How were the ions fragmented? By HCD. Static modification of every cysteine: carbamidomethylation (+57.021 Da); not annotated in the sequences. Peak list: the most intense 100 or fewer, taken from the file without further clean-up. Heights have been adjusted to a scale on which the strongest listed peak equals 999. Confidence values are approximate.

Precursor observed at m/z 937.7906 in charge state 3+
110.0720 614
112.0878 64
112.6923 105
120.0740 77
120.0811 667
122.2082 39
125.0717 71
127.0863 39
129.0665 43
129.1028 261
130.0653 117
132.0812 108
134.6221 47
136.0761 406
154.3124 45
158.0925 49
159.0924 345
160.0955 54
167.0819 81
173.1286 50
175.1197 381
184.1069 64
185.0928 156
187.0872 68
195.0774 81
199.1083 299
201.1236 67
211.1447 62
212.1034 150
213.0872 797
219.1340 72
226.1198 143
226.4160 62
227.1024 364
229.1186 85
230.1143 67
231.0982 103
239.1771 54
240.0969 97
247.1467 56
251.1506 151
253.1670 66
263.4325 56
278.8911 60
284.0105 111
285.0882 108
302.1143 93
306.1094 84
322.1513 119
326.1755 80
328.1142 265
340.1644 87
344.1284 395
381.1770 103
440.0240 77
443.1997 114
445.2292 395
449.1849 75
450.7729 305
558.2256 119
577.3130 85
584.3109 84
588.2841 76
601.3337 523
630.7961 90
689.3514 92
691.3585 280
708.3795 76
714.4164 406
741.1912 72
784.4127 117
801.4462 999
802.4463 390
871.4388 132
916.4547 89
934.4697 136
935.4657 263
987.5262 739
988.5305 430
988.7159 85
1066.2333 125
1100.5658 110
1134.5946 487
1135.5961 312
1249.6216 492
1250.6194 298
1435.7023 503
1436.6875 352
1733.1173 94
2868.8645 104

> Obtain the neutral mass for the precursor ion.
Computed: 2810.350 Da. Method: (m/z − 1.00728) × 3.

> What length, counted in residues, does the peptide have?
Residues: 23.

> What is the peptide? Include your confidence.
NPQTHLKDPDMVWDFWSLRPESL, 0.99

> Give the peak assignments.
H immonium 110.0720 | R-NH3 immonium 112.0878 | F immonium 120.0811 | W immonium 159.0924 | W immonium isotope 160.0955 | a2 184.1069 | internal-DP-CO 185.0928 | b2-NH3 195.0774 | internal-PE-CO 199.1083 | y2-H2O 201.1236 | b2 212.1034 | internal-DP 213.0872 | y2 219.1340 | internal-PQ 226.1198 | internal-PE 227.1024 | internal-QT 230.1143 | internal-HL 251.1506 | internal-WD 302.1143 | b3-H2O 322.1513 | internal-DPD 328.1142 | b3 340.1644 | internal-PDM 344.1284 | internal-PDMV 443.1997 | y4 445.2292 | internal-WDF 449.1849 | internal-PQTHL 577.3130 | y5 601.3337 | b6 691.3585 | y6 714.4164 | y7-NH3 784.4127 | y7 801.4462 | y7 isotope 802.4463 | b8 934.4697 | y8 987.5262 | y8 isotope 988.5305 | y9 1134.5946 | y9 isotope 1135.5961 | y10 1249.6216 | y10 isotope 1250.6194 | y11 1435.7023

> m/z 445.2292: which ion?
Peak m/z 445.2292 -> y4: the last 4 residues (PESL), charge 1+.

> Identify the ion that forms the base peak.
The peak at m/z 801.4462 comes from y7, that is, the last 7 residues (SLRPESL), charge 1+.